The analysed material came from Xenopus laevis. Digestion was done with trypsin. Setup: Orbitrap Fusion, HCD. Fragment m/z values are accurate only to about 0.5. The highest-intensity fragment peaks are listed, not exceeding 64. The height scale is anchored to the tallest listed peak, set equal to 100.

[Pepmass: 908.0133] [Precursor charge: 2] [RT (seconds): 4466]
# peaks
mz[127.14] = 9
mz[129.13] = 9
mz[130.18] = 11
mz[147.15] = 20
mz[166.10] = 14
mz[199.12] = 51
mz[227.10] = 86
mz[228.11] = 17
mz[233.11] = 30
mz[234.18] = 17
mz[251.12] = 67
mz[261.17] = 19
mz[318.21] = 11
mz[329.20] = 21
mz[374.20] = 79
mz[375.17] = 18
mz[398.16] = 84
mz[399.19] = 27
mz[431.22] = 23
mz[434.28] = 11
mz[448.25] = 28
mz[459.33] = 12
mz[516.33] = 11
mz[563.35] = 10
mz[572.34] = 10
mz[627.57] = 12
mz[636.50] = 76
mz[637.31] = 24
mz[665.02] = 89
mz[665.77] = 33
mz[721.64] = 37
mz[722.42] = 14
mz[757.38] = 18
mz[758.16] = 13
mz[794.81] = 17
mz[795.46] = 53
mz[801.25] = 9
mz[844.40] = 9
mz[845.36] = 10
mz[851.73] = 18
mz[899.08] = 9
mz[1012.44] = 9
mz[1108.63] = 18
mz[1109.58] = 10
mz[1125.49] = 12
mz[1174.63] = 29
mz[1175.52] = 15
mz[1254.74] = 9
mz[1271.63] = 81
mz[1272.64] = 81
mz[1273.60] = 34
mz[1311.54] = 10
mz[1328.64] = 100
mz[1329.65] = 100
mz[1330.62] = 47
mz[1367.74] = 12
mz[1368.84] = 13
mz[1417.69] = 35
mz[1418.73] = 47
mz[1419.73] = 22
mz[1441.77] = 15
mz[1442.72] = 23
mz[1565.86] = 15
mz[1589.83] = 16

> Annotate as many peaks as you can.
y1 +K (147.15), y4 +MGI (448.25), y5 +D (563.35), y11 (1174.63), y12 +P (1271.63), y12^2 (636.50), y13 +G (1328.64), y13^2 (665.02), y14 +I (1441.77), y14^2 (721.64), y15^2 +F (794.81), y16^2 +I (851.73), b2 +II (227.10), b3 +F (374.20), b13 (1367.74), y1-18 (129.13), y4-17 (431.22), y13-17 (1311.54), a2 (199.12), a4 (459.33), a5 (516.33), prec-18^2 (899.08), b3 iso1 (375.17), y11 iso1 (1175.52), y12 iso1 (1272.64), y13 iso1 (1329.65), b13 iso1 (1368.84)

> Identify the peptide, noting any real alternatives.
1) IIFIGPPSSAIRDMGIK (prob. 99%)

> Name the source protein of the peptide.
Methylcrotonoyl-CoA carboxylase subunit alpha, mitochondrial (mccc1.S, Q6GMB7), residues 141 to 157 (other genes whose proteins hold it: 1).

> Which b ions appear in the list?
b2, b3 and b13.